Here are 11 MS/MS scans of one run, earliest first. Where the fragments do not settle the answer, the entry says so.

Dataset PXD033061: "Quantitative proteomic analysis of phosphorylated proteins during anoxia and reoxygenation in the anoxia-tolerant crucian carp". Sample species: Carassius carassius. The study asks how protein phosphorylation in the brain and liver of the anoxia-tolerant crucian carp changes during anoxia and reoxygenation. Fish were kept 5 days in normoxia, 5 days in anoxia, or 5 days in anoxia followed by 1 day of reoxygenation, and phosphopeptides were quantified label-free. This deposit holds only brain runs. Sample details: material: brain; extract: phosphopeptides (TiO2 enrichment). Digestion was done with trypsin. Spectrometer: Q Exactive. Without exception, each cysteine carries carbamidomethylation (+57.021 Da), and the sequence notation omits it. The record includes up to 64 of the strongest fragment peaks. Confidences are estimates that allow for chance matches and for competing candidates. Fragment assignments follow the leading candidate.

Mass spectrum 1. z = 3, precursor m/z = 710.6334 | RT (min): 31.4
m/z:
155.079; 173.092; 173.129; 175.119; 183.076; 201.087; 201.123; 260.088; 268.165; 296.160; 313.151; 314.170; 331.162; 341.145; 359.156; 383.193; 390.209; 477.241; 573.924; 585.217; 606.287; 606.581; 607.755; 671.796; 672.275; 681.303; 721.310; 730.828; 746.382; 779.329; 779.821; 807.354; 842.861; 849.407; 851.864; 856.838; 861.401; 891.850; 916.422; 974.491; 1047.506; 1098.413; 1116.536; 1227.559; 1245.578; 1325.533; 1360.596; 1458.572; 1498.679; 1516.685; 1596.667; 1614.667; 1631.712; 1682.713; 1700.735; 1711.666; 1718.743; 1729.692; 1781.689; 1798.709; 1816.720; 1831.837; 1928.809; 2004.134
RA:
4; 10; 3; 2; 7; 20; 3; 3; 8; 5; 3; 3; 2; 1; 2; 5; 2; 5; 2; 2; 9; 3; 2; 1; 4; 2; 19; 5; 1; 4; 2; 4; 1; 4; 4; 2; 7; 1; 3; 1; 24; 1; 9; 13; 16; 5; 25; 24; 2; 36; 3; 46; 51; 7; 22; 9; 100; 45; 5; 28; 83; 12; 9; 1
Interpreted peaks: 173.092: a2, 173.129: int(IS-CO), 175.119: y1, 183.076: b2-H2O, 201.087: b2, 201.123: int(IS), 260.088: int(SN[Deamidated]G), 296.160: b3-H2O, 314.170: b3, 359.156: int(SN[Deamidated]GV), 383.193: b4-H2O, 390.209: y3, 477.241: y4, 606.287: y5, 607.755: y10^2+, 672.275: y11^2+, 721.310: y6, 779.329: y13^2+, 849.407: y7, 856.838: y15-NH3^2+, 916.422: y17-H3PO4^2+, 1047.506: y9, 1116.536: y10-H3PO4, 1245.578: y11-H3PO4, 1325.533: y11-H2O, 1360.596: y12-H3PO4, 1458.572: y12, 1516.685: y14-H3PO4, 1614.667: y14, 1631.712: y15-H3PO4, 1711.666: y15-H2O, 1718.743: y16-H3PO4, 1729.692: y15, 1798.709: y16-H2O, 1816.720: y16, 1831.837: y17-H3PO4
Best hit: EAISN[Deamidated]GVDES[Phospho]PTKDESSQR
Reliability: 90%
Other contenders: n/a
Elemental formula: C81H133N24O41P | Precursor error: -0.7 ppm | Residues whose order the peaks leave open: E1-A2, P11-T12, S17-Q18

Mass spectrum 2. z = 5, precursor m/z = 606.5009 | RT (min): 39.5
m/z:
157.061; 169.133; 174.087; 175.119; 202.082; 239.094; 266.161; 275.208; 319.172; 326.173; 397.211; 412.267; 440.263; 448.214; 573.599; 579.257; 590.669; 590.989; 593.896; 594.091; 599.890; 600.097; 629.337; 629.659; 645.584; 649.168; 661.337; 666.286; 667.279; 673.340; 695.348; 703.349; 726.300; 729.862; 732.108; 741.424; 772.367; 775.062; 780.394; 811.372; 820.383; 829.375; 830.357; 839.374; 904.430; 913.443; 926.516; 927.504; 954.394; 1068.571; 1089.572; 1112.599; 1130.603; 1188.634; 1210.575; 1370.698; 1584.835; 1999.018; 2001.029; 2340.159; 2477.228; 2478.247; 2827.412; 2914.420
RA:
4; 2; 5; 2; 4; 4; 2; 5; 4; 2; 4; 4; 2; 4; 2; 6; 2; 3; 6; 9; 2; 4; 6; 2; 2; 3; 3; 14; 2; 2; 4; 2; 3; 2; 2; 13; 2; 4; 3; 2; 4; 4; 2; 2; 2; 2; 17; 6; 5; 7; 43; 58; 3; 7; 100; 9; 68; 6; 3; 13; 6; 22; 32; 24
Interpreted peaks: 174.087: a2, 202.082: b2, 266.161: int(HK), 275.208: y2, 326.173: int(PVE), 412.267: y3, 741.424: y6, 926.516: y8, 1089.572: y9, 1188.634: y10, 1370.698: y25^2+, 1584.835: y14, 1999.018: y18, 2478.247: y23, 2827.412: y26, 2914.420: y27
Best hit: NSSYVHGGLDNN[Deamidated]GKPVEAVYGQSEIHKK
Reliability: 70%
Other contenders: NSSYVHGGLDN[Deamidated]NGKPVEAVYGQSEIHKK - 15%
The fragments leave the site open.

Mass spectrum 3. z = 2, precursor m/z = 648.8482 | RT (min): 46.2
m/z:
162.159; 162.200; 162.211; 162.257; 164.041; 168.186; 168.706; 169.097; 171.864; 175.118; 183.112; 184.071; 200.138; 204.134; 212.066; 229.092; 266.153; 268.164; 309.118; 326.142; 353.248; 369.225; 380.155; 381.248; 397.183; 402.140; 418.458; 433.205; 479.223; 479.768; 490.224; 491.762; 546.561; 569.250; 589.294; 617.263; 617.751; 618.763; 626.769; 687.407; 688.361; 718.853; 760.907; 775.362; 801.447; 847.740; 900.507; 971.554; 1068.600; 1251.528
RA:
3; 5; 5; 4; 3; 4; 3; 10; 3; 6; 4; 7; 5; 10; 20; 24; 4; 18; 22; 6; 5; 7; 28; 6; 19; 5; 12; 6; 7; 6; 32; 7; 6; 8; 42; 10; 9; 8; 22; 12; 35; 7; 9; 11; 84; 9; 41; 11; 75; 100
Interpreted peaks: 169.097: int(PA), 204.134: y2, 212.066: b2-NH3, 229.092: b2, 268.164: int(PAV), 309.118: b3-NH3, 326.142: b3, 380.155: b4-NH3, 381.248: int(PAVL), 397.183: b4, 433.205: y4, 479.223: b5-NH3, 490.224: y5, 589.294: y6, 688.361: y7, 801.447: y8, 900.507: y9, 971.554: y10, 1068.600: y11
Best hit: NNPAVLVVGNN[Deamidated]GK
Reliability: 85%
Other contenders: NNPAVLVVGN[Deamidated]NGK - 15%
The fragments leave the site open.
Elemental formula: C55H93N17O19 | Precursor error: -1.2 ppm | Residues whose order the peaks leave open: N10-N11, G12-K13

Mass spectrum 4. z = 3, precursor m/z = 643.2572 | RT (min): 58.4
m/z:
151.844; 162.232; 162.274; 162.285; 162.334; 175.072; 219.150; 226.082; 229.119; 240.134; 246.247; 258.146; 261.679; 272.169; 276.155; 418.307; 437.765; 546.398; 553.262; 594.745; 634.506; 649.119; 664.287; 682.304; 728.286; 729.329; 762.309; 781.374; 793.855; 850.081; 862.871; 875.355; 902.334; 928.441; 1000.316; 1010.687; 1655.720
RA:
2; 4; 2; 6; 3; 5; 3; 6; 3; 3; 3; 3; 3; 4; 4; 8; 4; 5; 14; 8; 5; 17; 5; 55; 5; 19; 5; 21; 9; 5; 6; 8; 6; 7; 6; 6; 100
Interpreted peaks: 175.072: b2, 229.119: int(VE), 258.146: y2-H2O, 276.155: y2, 553.262: y4, 664.287: y5-H2O, 682.304: y5, 729.329: y11^2+, 781.374: y6, 793.855: y12^2+, 928.441: y7, 1655.720: y13-H3PO4
Best hit: SSS[Phospho]EERDEFVENYEK
Reliability: 80%
Other contenders: S[Phospho]SSEERDEFVENYEK - 10%; SS[Phospho]SEERDEFVENYEK - 5%
The fragments leave the site open.

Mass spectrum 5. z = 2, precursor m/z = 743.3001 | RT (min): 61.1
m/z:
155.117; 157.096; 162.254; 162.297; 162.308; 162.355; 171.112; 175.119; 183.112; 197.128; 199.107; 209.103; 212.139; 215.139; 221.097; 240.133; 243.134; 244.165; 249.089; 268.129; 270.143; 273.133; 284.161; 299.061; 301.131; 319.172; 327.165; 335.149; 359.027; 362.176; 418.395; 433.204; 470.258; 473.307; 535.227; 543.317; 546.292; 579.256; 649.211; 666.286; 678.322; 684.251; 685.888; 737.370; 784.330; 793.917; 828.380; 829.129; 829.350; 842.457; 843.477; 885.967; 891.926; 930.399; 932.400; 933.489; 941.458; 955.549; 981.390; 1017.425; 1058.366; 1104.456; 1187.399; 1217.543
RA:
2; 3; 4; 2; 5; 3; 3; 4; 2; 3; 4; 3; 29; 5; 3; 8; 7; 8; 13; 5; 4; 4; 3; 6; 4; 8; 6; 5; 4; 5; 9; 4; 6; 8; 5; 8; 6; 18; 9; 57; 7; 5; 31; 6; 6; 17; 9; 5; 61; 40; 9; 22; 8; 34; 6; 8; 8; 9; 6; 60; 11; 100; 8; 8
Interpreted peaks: 175.119: y1, 284.161: b3-H3PO4, 319.172: y3, 579.256: y5, 666.286: y6, 829.350: y7, 930.399: y8, 1017.425: y9, 1104.456: y10, 1217.543: y11
Best hit: TS[Phospho]LSSTYSMEGSR
Reliability: 50%
Other contenders: T[Phospho]SLSSTYSMEGSR - 45%
The fragments leave the site open.

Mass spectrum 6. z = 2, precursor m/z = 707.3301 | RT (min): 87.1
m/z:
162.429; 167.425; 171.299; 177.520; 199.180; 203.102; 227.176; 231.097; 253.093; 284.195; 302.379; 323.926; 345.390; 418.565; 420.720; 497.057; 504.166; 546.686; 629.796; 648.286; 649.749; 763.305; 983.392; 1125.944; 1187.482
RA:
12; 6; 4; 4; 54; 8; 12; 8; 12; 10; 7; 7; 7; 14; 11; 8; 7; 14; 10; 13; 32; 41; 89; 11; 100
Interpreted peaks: 199.180: a2, 227.176: b2, 284.195: b3, 648.286: y5, 763.305: y6, 983.392: y8, 1187.482: y10
Best hit: LLGFGYN[Deamidated]EEENK
Reliability: 85%
Other contenders: n/a
Elemental formula: C63H92N14O23 | Precursor error: -0.2 ppm | Residues whose order the peaks leave open: G5-Y6, E8-K12

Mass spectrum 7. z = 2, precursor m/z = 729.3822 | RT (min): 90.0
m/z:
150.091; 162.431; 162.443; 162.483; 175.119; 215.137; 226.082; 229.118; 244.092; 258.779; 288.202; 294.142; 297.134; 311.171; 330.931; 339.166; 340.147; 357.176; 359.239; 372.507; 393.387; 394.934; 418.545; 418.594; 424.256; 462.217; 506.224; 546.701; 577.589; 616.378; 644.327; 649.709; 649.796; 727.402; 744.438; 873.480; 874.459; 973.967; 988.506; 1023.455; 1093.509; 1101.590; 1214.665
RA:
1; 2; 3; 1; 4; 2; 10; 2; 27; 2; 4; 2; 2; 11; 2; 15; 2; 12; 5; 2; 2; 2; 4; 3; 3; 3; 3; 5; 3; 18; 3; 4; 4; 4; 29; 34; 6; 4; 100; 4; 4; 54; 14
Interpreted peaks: 175.119: y1, 226.082: b2-H2O, 229.118: int(LN[Deamidated]), 244.092: b2, 288.202: y2, 339.166: b3-H2O, 340.147: b3-NH3, 357.176: b3, 359.239: y3, 616.378: y6, 727.402: y7-NH3, 744.438: y7, 873.480: y8, 988.506: y9, 1101.590: y10, 1214.665: y11
Best hit: ENLLN[Deamidated]EQGSIALR
Reliability: 99%
Other contenders: n/a
Elemental formula: C61H104N18O23 | Precursor error: -1.6 ppm | Residues whose order the peaks leave open: E1-N2, G8-I10

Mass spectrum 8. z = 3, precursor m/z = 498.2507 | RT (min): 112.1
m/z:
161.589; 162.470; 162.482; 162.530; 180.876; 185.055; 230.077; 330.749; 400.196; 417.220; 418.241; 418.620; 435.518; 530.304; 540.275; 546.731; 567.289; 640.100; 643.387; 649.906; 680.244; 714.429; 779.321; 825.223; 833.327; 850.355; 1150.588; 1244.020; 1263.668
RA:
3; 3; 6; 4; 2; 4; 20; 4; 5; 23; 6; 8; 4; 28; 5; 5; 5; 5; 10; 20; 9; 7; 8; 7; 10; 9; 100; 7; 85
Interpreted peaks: 230.077: b2, 400.196: y3-NH3, 417.220: y3, 530.304: y4, 540.275: y9^2+, 643.387: y5, 680.244: b6, 714.429: y6, 779.321: b7, 833.327: b8-NH3, 850.355: b8, 1150.588: y10, 1263.668: y11
Best hit: DNLAEDVALLNQR with a sodium ion in place of a proton (+21.982 Da) (unlocalised)
Reliability: 90%
Other contenders: n/a

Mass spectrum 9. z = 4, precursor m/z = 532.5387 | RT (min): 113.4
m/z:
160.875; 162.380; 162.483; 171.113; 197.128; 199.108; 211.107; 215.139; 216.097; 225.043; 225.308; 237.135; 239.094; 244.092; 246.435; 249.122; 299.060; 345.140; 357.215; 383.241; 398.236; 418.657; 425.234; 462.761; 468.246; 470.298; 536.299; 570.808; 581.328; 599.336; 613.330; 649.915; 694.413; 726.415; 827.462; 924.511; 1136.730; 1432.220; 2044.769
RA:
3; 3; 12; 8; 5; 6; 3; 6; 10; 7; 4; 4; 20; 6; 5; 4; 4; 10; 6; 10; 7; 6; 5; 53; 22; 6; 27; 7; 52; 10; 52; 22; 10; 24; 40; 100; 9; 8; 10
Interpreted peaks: 171.113: int(PT-CO), 199.108: int(PT), 215.139: a2, 216.097: int(TN), 237.135: int(HV), 244.092: int(NE), 345.140: int(TNE), 357.215: int(LKD), 383.241: y3, 398.236: b7-H2O^2+, 462.761: y8^2+, 468.246: b4-H2O, 470.298: int(LKDL), 536.299: y9^2+, 581.328: b5-H2O, 599.336: b5, 613.330: y5, 694.413: b6-H2O, 726.415: y6, 827.462: y7, 924.511: y8
Best hit: ELKDLLTNEFPTLTEHVK
Reliability: 90%
Other contenders: n/a
Elemental formula: C96H155N23O31 | Precursor error: -0.1 ppm | Residues whose order the peaks leave open: E1-L5, L6-E9, T14-E15, H16-K18

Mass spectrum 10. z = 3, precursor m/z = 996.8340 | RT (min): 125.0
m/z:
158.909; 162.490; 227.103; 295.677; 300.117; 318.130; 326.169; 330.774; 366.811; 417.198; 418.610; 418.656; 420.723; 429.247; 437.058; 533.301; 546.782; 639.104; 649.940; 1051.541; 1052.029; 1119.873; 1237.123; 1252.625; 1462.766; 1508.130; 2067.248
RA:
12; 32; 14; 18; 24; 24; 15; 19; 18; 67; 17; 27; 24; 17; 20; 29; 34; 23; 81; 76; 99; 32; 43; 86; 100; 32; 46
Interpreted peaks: 227.103: int(EP), 300.117: b3-H2O, 318.130: b3, 326.169: int(PEV), 417.198: b4, 429.247: y4-NH3, 533.301: y5, 1051.541: y19^2+, 1237.123: y22^2+, 1252.625: y11, 1462.766: y13
Best hit: TSEVVIEEPEVWGAPLPEQHLDSSLAR
Reliability: 90%
Other contenders: n/a
Elemental formula: C132H206N34O45 | Precursor error: -2.5 ppm | Residues whose order the peaks leave open: T1-E3, I6-E8, P9-A14, P15-L16, P17-D22, S23-R27

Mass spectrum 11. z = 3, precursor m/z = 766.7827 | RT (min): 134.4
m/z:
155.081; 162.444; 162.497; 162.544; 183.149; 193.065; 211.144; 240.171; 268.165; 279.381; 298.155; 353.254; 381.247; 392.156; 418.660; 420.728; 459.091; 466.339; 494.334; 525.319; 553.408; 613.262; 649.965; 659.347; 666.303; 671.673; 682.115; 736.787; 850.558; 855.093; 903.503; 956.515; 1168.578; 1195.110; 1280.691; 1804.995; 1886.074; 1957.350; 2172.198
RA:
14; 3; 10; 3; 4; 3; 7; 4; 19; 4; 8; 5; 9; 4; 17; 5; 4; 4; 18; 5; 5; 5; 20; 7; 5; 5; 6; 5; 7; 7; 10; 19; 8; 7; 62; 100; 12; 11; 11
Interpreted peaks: 155.081: b2, 183.149: int(LP-CO), 211.144: int(LP), 240.171: a3, 268.165: b3, 353.254: a4, 381.247: b4, 466.339: a5, 494.334: b5, 525.319: int(PIWK), 659.347: y6, 956.515: y9, 1280.691: y12, 1804.995: y16
Best hit: PGIILPIWKPINPSLGEQVAR
Reliability: 90%
Other contenders: n/a
Elemental formula: C108H176N28O27 | Precursor error: +0.1 ppm | Residues whose order the peaks leave open: P1-G2, P6-K9, P10-N12, P13-L15, G16-R21